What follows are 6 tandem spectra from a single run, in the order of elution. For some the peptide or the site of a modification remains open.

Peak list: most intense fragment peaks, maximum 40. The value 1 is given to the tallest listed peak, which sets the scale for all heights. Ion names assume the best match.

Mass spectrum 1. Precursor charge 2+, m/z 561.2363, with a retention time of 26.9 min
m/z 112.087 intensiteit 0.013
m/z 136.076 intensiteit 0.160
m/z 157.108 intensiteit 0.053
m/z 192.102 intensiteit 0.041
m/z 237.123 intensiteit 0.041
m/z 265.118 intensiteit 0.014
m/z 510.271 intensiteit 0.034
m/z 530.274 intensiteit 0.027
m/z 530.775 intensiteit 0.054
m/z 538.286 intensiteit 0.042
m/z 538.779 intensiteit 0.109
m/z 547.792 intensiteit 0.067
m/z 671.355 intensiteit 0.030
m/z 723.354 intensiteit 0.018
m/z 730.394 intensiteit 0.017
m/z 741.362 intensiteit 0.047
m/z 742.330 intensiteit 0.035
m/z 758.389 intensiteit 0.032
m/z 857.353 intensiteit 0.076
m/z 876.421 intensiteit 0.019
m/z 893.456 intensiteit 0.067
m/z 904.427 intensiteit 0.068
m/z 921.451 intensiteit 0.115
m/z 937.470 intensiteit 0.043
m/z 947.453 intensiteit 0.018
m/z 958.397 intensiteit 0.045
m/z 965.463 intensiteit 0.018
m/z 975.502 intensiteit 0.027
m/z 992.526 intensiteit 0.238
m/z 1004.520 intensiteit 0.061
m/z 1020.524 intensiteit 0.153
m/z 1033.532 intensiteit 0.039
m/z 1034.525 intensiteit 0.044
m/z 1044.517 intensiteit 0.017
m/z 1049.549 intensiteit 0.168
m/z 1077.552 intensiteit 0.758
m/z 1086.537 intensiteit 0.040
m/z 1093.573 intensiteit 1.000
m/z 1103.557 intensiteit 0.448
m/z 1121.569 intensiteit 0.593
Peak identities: 136.076 immonium Y; 857.353 y7; 958.397 y8; 237.123 a2; 742.330 y6; 265.118 b2
Candidate sequences:
#1 YTDSSYEEK 90%
Formula: C48H68N10O21
Calculated mass: 1120.4560 Da
Matched intensity: 8%

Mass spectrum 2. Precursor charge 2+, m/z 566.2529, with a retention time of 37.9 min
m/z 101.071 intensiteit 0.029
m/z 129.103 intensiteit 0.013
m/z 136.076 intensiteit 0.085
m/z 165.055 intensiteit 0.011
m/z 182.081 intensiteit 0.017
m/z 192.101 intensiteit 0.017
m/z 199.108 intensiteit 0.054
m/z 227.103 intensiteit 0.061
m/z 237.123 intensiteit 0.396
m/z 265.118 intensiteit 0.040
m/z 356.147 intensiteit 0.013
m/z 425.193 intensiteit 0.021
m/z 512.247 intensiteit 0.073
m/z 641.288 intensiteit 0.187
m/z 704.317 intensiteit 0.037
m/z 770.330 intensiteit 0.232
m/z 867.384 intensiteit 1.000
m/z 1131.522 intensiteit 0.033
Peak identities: 867.384 y7; 237.123 a2; 770.330 y6; 641.288 y5; 136.076 immonium Y; 512.247 y4; 227.103 internal-PE; 199.108 internal-PE-28; 265.118 b2; 425.193 y7-18^2+; 182.081 y1; 356.147 internal-PEE
Candidate sequences:
#1 TYPEESRSY 99%
Formula: C49H70N12O19
Calculated mass: 1130.4880 Da
Matched intensity: 94%

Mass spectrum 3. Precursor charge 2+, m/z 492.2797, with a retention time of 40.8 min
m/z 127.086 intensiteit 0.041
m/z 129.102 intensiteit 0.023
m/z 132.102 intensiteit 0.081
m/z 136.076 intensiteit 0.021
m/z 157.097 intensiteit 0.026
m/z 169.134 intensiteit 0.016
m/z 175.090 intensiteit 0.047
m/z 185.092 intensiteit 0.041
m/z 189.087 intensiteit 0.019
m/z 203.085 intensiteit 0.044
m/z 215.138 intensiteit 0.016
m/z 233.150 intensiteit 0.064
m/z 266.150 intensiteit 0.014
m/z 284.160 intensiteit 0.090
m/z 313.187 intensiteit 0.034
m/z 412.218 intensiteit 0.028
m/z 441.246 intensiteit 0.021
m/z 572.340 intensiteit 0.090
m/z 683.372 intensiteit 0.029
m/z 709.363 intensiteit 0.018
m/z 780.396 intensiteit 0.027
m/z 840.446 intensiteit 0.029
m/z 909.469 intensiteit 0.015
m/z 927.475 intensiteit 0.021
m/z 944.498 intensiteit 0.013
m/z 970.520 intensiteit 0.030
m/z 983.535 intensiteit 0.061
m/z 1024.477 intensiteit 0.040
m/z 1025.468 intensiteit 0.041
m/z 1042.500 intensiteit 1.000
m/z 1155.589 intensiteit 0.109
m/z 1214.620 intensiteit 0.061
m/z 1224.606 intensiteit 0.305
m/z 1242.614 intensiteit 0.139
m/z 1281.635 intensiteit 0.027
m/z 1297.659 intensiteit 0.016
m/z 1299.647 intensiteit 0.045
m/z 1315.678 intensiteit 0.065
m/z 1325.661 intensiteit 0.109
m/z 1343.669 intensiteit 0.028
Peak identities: 572.340 y5; 284.160 b3; 132.102 y1; 185.092 b2; 683.372 y6-17; 412.218 b4; 157.097 a2; 266.150 b3-18
Candidate sequences:
#1 SPVQPSKQL 90%
Formula: C43H74N12O14
Calculated mass: 982.5447 Da
Matched intensity: 14%

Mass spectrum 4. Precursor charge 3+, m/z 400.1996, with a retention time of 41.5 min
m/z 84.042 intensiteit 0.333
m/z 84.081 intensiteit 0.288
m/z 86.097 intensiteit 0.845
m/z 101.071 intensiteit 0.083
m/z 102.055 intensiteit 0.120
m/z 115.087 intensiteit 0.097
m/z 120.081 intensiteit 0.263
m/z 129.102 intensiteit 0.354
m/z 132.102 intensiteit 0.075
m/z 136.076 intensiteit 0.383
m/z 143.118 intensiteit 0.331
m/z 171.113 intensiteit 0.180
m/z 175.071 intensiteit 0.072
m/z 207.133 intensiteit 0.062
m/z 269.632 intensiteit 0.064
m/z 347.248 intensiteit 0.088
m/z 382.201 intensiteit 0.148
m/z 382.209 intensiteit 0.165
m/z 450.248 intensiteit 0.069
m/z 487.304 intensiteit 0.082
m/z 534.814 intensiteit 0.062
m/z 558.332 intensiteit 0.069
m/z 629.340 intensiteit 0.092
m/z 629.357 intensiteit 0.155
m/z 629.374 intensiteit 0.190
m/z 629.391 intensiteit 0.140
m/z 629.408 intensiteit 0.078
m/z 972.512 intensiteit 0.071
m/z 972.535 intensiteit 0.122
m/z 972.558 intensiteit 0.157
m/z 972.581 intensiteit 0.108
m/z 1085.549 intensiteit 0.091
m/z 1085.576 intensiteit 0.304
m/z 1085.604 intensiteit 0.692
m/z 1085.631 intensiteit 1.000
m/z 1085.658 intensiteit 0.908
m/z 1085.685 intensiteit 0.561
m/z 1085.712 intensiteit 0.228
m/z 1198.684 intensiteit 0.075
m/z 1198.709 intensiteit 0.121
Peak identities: 84.081 immonium K-17; 120.081 immonium F; 102.055 immonium E; 101.071 immonium Q; 450.248 y3
Candidate sequences:
#1 KTFQDEQRF 60%
#2 none of these 40%

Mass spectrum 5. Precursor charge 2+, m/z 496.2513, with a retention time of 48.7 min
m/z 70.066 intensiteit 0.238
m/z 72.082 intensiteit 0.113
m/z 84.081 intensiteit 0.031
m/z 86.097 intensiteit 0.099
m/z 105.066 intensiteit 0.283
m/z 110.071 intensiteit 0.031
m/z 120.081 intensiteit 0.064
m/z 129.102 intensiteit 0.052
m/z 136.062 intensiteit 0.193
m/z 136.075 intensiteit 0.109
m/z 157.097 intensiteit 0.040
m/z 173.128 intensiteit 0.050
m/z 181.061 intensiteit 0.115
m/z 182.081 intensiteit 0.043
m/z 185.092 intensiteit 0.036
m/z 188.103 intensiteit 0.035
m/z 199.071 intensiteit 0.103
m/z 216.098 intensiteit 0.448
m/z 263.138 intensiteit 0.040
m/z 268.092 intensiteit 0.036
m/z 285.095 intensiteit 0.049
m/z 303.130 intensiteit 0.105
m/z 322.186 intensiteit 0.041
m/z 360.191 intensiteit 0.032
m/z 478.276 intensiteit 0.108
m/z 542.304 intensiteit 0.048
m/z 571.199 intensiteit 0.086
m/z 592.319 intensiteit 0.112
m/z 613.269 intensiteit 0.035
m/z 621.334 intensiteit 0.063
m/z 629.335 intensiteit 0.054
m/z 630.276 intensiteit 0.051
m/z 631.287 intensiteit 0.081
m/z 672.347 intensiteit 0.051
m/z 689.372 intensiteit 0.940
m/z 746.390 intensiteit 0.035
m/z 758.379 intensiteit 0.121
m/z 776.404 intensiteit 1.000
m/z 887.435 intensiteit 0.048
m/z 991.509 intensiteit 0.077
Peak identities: 776.404 y7; 689.372 y6; 216.098 b2; 70.066 immonium P; 72.082 immonium V; 592.319 y5; 478.276 y4; 303.130 b3; 199.071 b2-17; 120.081 immonium F; 129.102 internal-GV-28; 672.347 y6-17; 887.435 y8-17; 322.186 y2; 157.097 internal-GV; 185.092 internal-SP; 188.103 a2
Candidate sequences:
#1 SQSPNGVRF 99%
Formula: C42H66N14O14
Calculated mass: 990.4883 Da
Matched intensity: 67%

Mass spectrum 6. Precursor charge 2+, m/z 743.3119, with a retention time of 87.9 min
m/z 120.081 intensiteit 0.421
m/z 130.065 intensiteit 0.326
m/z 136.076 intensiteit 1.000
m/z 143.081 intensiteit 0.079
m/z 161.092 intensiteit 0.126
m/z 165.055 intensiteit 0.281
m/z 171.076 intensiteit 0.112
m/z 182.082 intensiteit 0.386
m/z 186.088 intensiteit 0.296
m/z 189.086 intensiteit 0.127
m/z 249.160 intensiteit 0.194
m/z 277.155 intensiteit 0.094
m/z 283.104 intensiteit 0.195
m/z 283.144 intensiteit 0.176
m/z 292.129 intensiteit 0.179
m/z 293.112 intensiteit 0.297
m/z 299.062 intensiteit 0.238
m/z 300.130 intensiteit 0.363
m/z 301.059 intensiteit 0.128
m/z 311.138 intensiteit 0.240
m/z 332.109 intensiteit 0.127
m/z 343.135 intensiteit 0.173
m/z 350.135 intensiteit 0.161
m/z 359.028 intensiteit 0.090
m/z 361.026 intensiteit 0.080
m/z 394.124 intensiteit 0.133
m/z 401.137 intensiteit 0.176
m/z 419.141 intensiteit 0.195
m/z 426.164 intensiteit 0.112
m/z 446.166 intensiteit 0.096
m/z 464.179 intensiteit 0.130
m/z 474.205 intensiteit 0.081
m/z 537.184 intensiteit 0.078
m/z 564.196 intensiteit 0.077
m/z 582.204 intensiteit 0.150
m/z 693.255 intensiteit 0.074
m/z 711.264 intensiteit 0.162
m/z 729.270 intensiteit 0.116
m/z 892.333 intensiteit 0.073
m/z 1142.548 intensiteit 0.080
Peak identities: 136.076 immonium Y; 120.081 immonium F; 182.082 y1; 300.130 internal-NGQ; 293.112 y2-17; 186.088 internal-GQ; 311.138 internal-YF; 419.141 b4; 249.160 internal-YI-28; 292.129 y2-18; 283.144 internal-YF-28; 711.264 b6-18; 350.135 y3-17; 582.204 b5; 394.124 internal-DDY; 464.179 y4-17; 189.086 b2; 332.109 internal-TDD; 161.092 a2; 729.270 b6; 426.164 internal-DYF; 171.076 b2-18; 277.155 internal-YI; 474.205 internal-YFY; 564.196 b5-18; 892.333 b7
Candidate sequences:
#1 STDDYFYINGQY 99%
Formula: C68H88N14O24
Calculated mass: 1484.6096 Da
Matched intensity: 73%

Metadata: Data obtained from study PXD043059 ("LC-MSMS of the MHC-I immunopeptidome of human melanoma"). Taxon: Homo sapiens. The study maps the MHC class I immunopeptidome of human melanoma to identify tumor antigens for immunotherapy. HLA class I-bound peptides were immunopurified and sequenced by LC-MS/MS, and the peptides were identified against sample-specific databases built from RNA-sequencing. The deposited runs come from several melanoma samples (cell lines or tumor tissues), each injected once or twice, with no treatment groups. Conditions of this sample: extract: MHC class I immunoprecipitated peptides. Measurement was carried out with no protease digestion. Measurements were performed with orbitrap as the instrument.